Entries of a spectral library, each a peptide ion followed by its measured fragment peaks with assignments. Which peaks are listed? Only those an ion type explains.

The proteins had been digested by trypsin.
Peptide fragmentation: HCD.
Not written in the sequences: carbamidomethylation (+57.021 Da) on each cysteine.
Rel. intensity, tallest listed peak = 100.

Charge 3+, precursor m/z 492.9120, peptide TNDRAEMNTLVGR
[331.209 100] y3
[175.119 94] y1
[232.140 56] y2
[687.306 46] b6
[444.293 42] y4
[104.053 38] immonium M
[215.114 37] y2-NH3
[158.092 32] y1-NH3
[102.056 29] immonium E
[545.341 23] y5
[112.087 20] immonium R-NH3
[216.097 17] b2
[198.088 14] b2-H2O
[818.347 13] b7
[932.387 12] b8
[314.180 11] y3-NH3
[558.263 10] b5
[157.109 9] y1-H2O
[487.225 9] b4
[642.353 8] y6-NH3
[790.351 8] a7
Estimated confidence: firm

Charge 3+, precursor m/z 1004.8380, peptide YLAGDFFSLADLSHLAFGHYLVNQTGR
[249.159 100] a2
[1362.689 43] y12
[277.154 40] b2
[1144.581 26] y10
[1292.654 23] y11 M+1
[1291.649 23] y11
[1475.770 20] y13
[244.092 18] AGD internal
[575.288 17] y5
[950.500 16] y8
[787.441 13] y7
[1699.867 12] y15
[674.355 12] y6
[1612.826 11] y14
[1087.559 11] y9
[338.182 10] LSH internal
[300.155 9] LAD internal
[235.106 8] FS internal
[637.330 7] y11-H2O++
[320.123 7] GDF internal
[806.916 7] y14++
[348.192 6] b3
[225.098 6] SH internal
[229.117 6] DL internal
[1100.063 6] y20++
[267.148 6] FF-CO internal
[357.175 6] LAGD internal
[907.478 6] y16++ M+1
[295.144 5] FF internal
[850.437 5] y15++
[263.102 5] DF internal
[387.187 5] SLAD internal
[333.187 5] y3
[232.139 5] y2
[1812.941 4] y16
[1345.666 4] y12-NH3
[1056.557 4] y19++
[391.160 4] AGDF internal
[1927.975 4] y17
[558.262 4] y5-NH3
[330.181 4] b3-H2O
[906.980 4] y16++
Estimated confidence: firm

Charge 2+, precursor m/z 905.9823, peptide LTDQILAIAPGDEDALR
[175.119 100] y1
[359.238 80] y3
[872.408 75] y8
[215.139 67] b2
[943.444 66] y9
[187.143 60] a2
[244.092 59] DQ internal
[1127.568 57] y11
[1240.654 54] y12
[603.309 49] y5
[345.139 49] TDQ internal
[458.226 49] b4
[1056.523 47] y10
[197.128 33] b2-H2O
[227.175 24] IL internal
[474.269 23] y4
[288.203 22] y2
[158.092 20] y1-NH3
[185.128 19] LA internal
[357.175 18] DQI internal
[775.358 18] y7
[270.108 17] PGD internal
[312.155 17] b3-H2O
[399.150 17] PGDE internal
[217.081 16] TD internal
[571.309 15] b5
[1353.741 15] y13
[855.382 14] y8-NH3
[242.149 14] QI internal
[298.212 13] ILA internal
[216.097 13] DQ-CO internal
[585.213 13] PGDEDA internal
[514.180 12] PGDED internal
[330.167 12] b3
[199.181 12] IL-CO internal
[187.071 11] DA internal
[199.071 11] TD-H2O internal
Estimated confidence: firm

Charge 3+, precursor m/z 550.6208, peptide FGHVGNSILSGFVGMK
[120.081 100] immonium F
[129.102 30] y1-H2O
[335.174 24] y3
[342.155 24] b3
[147.112 22] y1
[725.366 19] y7
[699.320 15] b7
[434.242 13] y4
[201.123 12] SI internal
[173.128 11] SI-CO internal
[838.448 11] y8
[130.086 11] y1-NH3
[681.306 10] b7-H2O
[292.129 10] SGF internal
[177.102 10] a2
[638.335 9] y6
[441.225 9] b4
[278.152 8] y2
[413.228 6] a4
[612.290 6] b6
[237.134 5] HV internal
[183.112 5] SI-H2O internal
[195.087 5] GH internal
[258.144 4] LSG internal
[304.165 4] GFV internal
[167.092 4] GH-CO internal
[581.312 4] y5
[205.096 4] b2
[240.133 4] LSG-H2O internal
[671.321 3] a7
Estimated confidence: firm